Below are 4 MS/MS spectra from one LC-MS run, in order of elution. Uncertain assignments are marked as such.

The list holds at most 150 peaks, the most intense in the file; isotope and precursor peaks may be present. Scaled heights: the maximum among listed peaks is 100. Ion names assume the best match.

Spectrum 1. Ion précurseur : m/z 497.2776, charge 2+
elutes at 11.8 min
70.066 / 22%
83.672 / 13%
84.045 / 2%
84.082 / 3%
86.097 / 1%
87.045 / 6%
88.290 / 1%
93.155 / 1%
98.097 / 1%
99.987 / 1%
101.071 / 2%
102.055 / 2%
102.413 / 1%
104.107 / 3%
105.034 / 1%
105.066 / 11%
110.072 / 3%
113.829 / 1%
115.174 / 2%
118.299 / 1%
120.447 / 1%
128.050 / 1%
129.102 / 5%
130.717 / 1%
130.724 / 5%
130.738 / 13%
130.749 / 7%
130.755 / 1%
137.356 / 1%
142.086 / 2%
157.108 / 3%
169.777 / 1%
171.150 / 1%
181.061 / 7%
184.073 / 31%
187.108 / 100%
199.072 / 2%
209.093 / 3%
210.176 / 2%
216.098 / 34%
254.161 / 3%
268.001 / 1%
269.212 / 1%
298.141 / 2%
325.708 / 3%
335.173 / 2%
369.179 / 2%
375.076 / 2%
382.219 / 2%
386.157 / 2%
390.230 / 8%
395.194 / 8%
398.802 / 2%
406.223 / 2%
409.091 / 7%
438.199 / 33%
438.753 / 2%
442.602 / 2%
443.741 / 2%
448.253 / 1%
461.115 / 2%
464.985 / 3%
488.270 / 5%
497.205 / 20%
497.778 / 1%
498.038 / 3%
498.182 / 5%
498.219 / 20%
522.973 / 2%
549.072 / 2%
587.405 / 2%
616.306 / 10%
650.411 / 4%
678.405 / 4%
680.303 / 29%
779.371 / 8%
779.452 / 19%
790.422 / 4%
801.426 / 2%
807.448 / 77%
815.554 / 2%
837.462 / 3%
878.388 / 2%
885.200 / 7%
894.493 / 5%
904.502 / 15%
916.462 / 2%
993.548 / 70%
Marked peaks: immonium P (70.066); immonium E-H2O (84.045); immonium K-NH3 (84.082); immonium Q (101.071); immonium E (102.055); y2 (187.108); b2 (254.161); y3-H2O (298.141); b3 (382.219); precursor-H2O^2 (488.270); a6 (650.411); b6 (678.405); a7 (779.452); b7-NH3 (790.422); b7 (807.448); b8 (904.502); precursor (993.548)
Ranking:
- RPQAPKEPA: 0.80

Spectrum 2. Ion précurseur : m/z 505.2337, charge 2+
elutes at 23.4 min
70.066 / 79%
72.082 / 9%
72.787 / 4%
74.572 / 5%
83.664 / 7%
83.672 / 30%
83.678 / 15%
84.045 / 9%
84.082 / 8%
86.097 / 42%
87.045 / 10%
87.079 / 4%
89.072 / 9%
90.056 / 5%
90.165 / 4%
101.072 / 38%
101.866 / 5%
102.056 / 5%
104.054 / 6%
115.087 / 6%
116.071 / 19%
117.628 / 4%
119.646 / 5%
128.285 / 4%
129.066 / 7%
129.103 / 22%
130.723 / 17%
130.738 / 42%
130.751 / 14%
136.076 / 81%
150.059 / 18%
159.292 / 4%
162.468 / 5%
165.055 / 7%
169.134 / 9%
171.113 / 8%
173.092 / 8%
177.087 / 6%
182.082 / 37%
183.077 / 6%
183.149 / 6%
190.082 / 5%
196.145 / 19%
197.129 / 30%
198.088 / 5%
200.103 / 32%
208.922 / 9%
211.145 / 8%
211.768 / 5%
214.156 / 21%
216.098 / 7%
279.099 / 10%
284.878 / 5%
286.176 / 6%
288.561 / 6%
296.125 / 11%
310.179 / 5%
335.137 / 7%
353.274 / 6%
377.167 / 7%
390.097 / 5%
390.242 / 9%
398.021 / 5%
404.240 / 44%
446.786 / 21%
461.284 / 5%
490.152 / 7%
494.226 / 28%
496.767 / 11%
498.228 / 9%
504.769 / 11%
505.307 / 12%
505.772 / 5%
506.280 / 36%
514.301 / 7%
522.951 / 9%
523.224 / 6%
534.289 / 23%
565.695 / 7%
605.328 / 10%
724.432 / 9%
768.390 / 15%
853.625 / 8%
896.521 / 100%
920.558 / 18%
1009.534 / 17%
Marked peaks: immonium P (70.066); immonium Q-NH3 (84.045); immonium Q (101.072); immonium Y (136.076); y1 (182.082); b2-NH3 (183.077); b2 (200.103); y2-NH3 (279.099); y2 (296.125); y4 (494.226); b5-H2O (498.228)
Ranking:
- AQTSQPTNY: 0.75

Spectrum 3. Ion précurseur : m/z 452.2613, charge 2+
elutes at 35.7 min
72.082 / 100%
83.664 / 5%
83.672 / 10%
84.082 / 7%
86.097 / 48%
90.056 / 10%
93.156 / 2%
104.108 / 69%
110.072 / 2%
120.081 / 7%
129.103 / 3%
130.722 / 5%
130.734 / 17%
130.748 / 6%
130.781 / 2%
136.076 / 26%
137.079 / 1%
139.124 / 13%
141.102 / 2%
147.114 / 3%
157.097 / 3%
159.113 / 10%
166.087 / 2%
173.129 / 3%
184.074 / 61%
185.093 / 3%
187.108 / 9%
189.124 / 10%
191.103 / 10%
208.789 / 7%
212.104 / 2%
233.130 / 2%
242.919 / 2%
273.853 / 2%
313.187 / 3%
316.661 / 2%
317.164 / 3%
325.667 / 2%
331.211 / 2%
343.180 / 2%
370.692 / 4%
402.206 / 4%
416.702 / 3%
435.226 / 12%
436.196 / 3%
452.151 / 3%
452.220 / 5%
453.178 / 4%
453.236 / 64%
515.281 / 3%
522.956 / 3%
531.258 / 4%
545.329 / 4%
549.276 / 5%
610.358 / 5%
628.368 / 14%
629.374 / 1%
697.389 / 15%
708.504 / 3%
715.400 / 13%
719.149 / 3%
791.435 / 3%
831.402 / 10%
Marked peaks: immonium V (72.082); immonium K-NH3 (84.082); immonium L/I (86.097); y1 (90.056); a2 (157.097); b2 (185.093); y2 (189.124); b3 (313.187); b5 (515.281); b6-H2O (610.358); b6 (628.368); b6 13C (629.374); b7-H2O (697.389); b7 (715.400)
Ranking:
- SPKTTISVA: 0.90
Modifications: none
Taxon: Homo sapiens

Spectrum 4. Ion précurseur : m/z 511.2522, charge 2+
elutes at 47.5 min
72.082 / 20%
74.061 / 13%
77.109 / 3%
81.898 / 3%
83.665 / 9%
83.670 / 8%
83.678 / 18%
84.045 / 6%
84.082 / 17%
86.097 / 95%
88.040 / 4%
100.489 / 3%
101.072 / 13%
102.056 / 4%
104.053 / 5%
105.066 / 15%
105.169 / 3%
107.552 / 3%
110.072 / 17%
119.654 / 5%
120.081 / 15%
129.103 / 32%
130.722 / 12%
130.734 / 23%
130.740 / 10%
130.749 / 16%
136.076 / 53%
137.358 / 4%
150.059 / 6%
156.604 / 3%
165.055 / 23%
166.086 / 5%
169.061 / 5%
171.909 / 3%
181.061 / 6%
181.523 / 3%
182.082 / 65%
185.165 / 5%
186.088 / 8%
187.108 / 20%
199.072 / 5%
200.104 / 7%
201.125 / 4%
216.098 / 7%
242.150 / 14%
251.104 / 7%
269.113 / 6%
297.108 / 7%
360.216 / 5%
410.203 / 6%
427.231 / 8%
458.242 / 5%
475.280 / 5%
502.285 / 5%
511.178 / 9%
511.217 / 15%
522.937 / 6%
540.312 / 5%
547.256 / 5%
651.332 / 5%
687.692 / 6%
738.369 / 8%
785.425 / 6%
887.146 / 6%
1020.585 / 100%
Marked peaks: immonium Q-NH3 (84.045); immonium L/I (86.097); immonium D (88.040); immonium Q (101.072); immonium Y (136.076); y1 (182.082); b2 (242.150); y2 (297.108); b4-NH3 (410.203); b4 (427.231); b5 (540.312)
Ranking:
- IQQGLNADY: 0.90
Modifications: none
Taxon: Homo sapiens

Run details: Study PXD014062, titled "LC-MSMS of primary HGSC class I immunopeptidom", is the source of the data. Organism: Homo sapiens. Survey of the MHC class I immunopeptidome of primary high-grade serous ovarian cancer tumors to find tumor-specific antigens, including those from non-exonic and aberrantly expressed sequences. Each tumor was analysed separately, with some tumors injected twice; there are no treatment or control groups. Recorded for this sample: material: ovarian tumor tissue; clinical group: high-grade serous ovarian carcinoma; extract: MHC class I immunoprecipitated peptides (W6/32). No protease was used to prepare these peptides. Acquired on Q Exactive HF.